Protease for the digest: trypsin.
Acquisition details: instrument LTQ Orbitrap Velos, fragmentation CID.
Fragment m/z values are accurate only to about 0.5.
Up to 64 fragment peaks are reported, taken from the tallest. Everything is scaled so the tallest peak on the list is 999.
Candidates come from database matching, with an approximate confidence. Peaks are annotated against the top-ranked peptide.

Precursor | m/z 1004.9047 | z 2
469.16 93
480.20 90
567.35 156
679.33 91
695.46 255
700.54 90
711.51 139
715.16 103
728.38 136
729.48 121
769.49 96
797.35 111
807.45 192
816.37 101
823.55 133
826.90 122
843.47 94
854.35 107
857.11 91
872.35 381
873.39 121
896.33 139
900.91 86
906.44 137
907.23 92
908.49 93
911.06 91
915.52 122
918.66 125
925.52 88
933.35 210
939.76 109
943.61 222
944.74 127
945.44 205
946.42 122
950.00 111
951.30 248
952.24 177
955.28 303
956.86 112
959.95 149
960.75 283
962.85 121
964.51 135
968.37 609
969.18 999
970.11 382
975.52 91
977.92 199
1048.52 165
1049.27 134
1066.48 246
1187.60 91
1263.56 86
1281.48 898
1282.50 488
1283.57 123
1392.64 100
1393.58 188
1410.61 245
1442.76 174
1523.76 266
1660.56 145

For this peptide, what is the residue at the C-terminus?
The residue is lysine (K).

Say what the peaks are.
480.20  y4
567.35  y5
695.46  y6
823.55  y7
1066.48  y8
1281.48  y10
1410.61  y11
1523.76  y12
826.90  y13++
728.38  b6
943.61  b8
1442.76  b11
1660.56  b13
1048.52  y8-H2O
1263.56  y10-H2O
1392.64  y11-H2O
1393.58  y11-NH3
469.16  b4-NH3
711.51  b6-NH3
797.35  b7-H2O
925.52  b8-H2O
700.54  a6
944.74  b8 13C
1282.50  y10 13C

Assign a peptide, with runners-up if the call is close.
INEELESQY[Phospho]QQSMDSK (confidence 0.90)

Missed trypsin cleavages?
No missed sites.

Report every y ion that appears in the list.
y4, y5, y6, y7, y8, y10, y11, y12 and y13.

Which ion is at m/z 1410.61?
The peak at m/z 1410.61 is assigned to y11, which represents the last 11 residues (ESQYQQSMDSK), charge 1+.